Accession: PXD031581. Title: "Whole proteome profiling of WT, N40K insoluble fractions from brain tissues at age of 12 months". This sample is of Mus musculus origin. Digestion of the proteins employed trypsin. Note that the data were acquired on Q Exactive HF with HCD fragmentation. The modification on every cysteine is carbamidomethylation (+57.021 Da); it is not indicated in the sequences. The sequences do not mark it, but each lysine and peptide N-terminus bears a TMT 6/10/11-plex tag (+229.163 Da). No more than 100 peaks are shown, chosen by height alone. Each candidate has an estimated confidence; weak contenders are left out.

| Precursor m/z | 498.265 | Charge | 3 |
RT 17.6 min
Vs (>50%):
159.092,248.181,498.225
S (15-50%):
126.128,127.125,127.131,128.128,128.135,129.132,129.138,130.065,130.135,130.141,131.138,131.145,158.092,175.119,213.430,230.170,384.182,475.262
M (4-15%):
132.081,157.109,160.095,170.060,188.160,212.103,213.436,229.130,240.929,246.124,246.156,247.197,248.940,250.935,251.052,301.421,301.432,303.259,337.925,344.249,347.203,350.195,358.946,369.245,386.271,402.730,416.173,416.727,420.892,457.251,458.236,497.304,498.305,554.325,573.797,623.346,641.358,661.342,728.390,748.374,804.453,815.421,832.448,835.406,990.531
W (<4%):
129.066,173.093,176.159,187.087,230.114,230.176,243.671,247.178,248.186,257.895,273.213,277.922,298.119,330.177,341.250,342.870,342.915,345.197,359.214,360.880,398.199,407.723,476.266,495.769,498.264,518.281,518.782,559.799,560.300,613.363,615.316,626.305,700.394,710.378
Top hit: RQGSSSWQTAR 99%
Molecular formula: C59[13C]4H102N21[15N]O20; Theoretical neutral mass: 1491.7745 Da; Bond coverage: 8 of 10; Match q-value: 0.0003; From protein: Contactin-2 (Cntn2, Q61330); Species: Mus musculus
Peak assignments: tag reporter (126.128), tag reporter (127.125), tag reporter (127.131), tag reporter (128.128), tag reporter (128.135), tag reporter (129.132), tag reporter (129.138), tag reporter (130.135), tag reporter (130.141), tag reporter (131.138), tag reporter (131.145), y1-H2O (157.109), y1-NH3 (158.092), Imm-W (159.092), Imm-W isotope (160.095), internal TA (173.093), y1 (175.119), internal QT-H2O (212.103), y2-NH3 (229.130), internal QT (230.114), whole tag (230.170), y2 (246.156), y3-NH3 (330.177), y3 (347.203), b1 (386.271), b6-H2O++ (407.723), b6++ (416.727), y4-H2O (457.251), y4-NH3 (458.236), y4 (475.262), y4 isotope (476.266), p+++ (498.264), b3-NH3 (554.325), b8++ (573.797), b9-H2O++ (615.316), b4-NH3 (641.358), y5 (661.342), b5-NH3 (728.390), y6 (748.374), a6 (804.453), b6-NH3 (815.421), b6 (832.448), y7 (835.406)